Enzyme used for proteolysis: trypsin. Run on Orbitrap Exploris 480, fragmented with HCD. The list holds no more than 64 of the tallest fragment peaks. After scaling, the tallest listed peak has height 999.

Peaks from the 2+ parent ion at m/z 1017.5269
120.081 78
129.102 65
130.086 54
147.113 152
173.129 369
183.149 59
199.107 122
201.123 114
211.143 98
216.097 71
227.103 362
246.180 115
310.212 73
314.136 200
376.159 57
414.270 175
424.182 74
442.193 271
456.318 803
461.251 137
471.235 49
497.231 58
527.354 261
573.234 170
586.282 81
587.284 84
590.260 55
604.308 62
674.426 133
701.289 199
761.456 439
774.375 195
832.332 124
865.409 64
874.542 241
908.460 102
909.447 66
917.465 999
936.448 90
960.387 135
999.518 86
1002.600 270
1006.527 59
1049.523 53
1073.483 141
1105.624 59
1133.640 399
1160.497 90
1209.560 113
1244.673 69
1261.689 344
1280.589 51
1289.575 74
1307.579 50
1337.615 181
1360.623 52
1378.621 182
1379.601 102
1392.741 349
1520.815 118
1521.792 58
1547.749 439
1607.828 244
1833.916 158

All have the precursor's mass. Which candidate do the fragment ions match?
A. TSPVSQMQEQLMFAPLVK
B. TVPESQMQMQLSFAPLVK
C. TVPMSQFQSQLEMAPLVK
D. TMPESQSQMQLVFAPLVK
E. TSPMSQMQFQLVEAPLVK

It's B: TVPESQMQMQLSFAPLVK. b and y ions matched: 6 for A, 18 for B, 7 for C, 6 for D and 4 for E.

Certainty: 99%
Annotation: 147.113 -> y1, 246.180 -> y2, 456.318 -> y4, 527.354 -> y5, 674.426 -> y6, 761.456 -> y7, 874.542 -> y8, 1002.600 -> y9, 1133.640 -> y10, 1261.689 -> y11, 1392.741 -> y12, 1520.815 -> y13, 1607.828 -> y14, 1833.916 -> y16, 917.465 -> y16 2+, 201.123 -> b2, 1160.497 -> b10, 1360.623 -> b12, 129.102 -> y1-H2O, 130.086 -> y1-NH3, 1244.673 -> y11-NH3, 908.460 -> y16-H2O 2+, 173.129 -> a2, 183.149 -> PL-CO internal, 199.107 -> PE-CO internal, 211.143 -> PL internal, 216.097 -> SQ internal, 227.103 -> PE internal, 310.212 -> PLV internal, 314.136 -> PES internal, 442.193 -> PESQ internal, 573.234 -> PESQM internal, 701.289 -> PESQMQ internal, 120.081 -> immonium F
Looks chimeric with: GIGGGFPLGAC[+57.0215]LATAEAASGMK, charge 2, m/z 1018.50; its peaks: 865.409 -> y9, 936.448 -> y10, 1049.523 -> y11, 1209.560 -> y12, 1280.589 -> y13, 1337.615 -> y14, 1547.749 -> y16